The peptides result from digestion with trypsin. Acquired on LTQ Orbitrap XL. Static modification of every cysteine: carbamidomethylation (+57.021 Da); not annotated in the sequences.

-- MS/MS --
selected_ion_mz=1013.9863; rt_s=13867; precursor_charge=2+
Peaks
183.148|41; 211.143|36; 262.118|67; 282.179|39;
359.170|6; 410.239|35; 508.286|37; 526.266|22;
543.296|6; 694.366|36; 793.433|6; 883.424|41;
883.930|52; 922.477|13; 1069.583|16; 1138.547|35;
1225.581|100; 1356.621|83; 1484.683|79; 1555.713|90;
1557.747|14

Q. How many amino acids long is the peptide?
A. Peptide length = 17 residues.

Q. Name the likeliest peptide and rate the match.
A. {"FNPLAQMSSEEVWGYIR": "99%"}

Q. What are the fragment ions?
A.
- 1225.58: y10
- 1555.71: y13
- 1356.62: y11
- 1484.68: y12
- 262.12: b2
- 883.93: y15^2+ isotope
- 883.42: y15^2+
- 183.15: int(PL-28)
- 282.18: int(PLA)
- 508.29: y4
- 211.14: int(PL)
- 694.37: y5
- 410.24: int(PLAQ)
- 1138.55: y9
- 526.27: y8^2+
- 922.48: y7
- 359.17: b3
- 543.30: b5
- 793.43: y6

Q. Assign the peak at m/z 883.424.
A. The identity of the m/z 883.424 peak is y15^2+: the last 15 residues (PLAQMSSEEVWGYIR), charge 2+.

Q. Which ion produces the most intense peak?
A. Ion: y10. m/z: 1225.581. Corresponds to the last 10 residues (SSEEVWGYIR), charge 1+.